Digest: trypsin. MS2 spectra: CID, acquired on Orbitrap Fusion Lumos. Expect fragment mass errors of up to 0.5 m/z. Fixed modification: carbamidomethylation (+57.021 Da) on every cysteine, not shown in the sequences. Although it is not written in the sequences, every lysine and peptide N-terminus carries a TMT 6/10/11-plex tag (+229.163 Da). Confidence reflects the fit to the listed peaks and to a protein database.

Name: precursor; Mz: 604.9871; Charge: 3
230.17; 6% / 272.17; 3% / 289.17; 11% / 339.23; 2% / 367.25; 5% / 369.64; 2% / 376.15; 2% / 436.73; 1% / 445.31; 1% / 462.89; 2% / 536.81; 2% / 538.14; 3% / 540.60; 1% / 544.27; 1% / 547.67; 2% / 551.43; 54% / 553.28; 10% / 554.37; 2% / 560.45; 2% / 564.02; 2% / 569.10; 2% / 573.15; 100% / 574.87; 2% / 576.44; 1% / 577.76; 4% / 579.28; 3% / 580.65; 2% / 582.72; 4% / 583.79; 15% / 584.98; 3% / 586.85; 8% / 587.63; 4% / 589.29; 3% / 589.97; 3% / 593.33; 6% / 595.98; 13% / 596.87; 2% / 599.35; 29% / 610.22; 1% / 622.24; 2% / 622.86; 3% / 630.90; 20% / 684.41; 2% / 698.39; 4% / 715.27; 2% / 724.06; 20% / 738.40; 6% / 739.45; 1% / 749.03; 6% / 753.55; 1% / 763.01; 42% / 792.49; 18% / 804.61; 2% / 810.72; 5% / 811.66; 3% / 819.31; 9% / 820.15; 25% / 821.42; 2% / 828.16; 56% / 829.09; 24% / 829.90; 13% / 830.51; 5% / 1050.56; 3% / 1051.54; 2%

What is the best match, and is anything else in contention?
HGEGQWNKENR (confidence 0.99)

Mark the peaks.
289.17 → y2+ +NR
630.90 → y8++
724.06 → y10++ +GE
367.25 → b1+ +H
553.28 → b3+ +GE
738.40 → b5+ +GQ
698.39 → b8++ +WNK
763.01 → b9++ +E
820.15 → b10++ +N
272.17 → y2-NH3+
599.35 → precursor-H2O+++
554.37 → b3+ 13C
739.45 → b5+ 13C

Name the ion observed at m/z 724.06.
mz=724.06; ion=y10++; description=the last 10 residues (GEGQWNKENR), charge 2+

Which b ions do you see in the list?
b1, b3, b5, b8, b9 and b10.

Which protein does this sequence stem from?
Phosphoglycerate mutase (Bpgm, Q7TP58), residues 11 to 21.

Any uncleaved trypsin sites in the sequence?
Cleavage was missed after K8, for a total of 1.